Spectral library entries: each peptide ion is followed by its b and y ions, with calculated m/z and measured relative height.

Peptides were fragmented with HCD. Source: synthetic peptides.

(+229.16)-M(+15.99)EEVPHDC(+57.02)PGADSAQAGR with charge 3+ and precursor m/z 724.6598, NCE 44
175.12	298	y1
232.14	85	y2
303.18	128	y3
377.21	106	b1
431.24	85	y4
465.23	21	y10 2+
484.74	21	b6 2+
502.27	128	y5
506.25	213	b2
589.31	999	y6
622.27	21	b8 2+
635.29	744	b3
704.33	149	y7
719.81	21	y14 2+
734.36	617	b4
775.37	106	y8
832.39	319	y9
929.44	765	y10
1089.47	340	y11
1204.50	170	y12
1341.56	42	y13
1438.61	42	y14

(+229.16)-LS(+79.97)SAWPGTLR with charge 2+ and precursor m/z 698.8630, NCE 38
175.12	999	y1
288.20	110	y2
343.25	739	b1
389.25	40	y3
446.27	70	y4
510.25	80	b2
543.32	849	y5
597.28	50	b3
668.32	210	b4
729.40	300	y6
800.44	170	y7
854.40	220	b5
887.47	430	y8
1054.47	10	y9

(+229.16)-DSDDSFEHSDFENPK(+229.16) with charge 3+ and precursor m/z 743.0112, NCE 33
237.17	20	y2 2+
345.20	60	b1
376.28	220	y1
432.23	10	b2
473.33	999	y2
547.26	120	b3
581.75	430	b8 2+
587.37	300	y3
601.80	180	y8 2+
625.26	200	b9 2+
662.28	260	b4
666.33	20	y9 2+
682.78	629	b10 2+
716.41	200	y4
749.32	190	b5
756.31	130	b11 2+
783.38	40	y11 2+
820.83	150	b12 2+
863.48	150	y5
877.85	110	b13 2+
896.38	150	b6
978.51	140	y6
1025.43	470	b7
1065.54	200	y7
1162.48	20	b8
1202.60	20	y8

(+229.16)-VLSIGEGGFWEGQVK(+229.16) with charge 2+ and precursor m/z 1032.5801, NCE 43
329.24	999	b1
376.28	529	y1
442.32	629	b2
475.34	230	y2
529.35	689	b3
603.40	70	y3
642.44	150	b4
660.42	280	y4
699.46	130	b5
789.47	100	y5
828.50	120	b6
885.52	60	b7
942.55	140	b8
975.55	70	y6
1089.61	80	b9
1122.61	30	y7
1179.64	20	y8
1236.66	40	y9
1275.69	30	b10
1404.74	20	b11
1422.72	40	y11
1622.84	10	y13

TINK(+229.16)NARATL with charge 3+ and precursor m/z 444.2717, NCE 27
132.10	30	y1
215.14	90	b2
329.18	10	b3
460.29	20	y4
501.82	90	y7 2+
531.32	40	y5
549.83	30	b8 2+
558.84	999	y8 2+
600.36	30	b9 2+
615.38	50	y9 2+
645.37	140	y6

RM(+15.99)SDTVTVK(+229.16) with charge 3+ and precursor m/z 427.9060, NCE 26
238.18	90	y2 2+
288.70	40	y3 2+
304.13	80	b5 2+
376.28	999	y1
404.19	100	b7 2+
475.34	519	y2
506.20	100	b4
576.39	819	y3
607.25	629	b5
706.32	310	b6
807.37	120	b7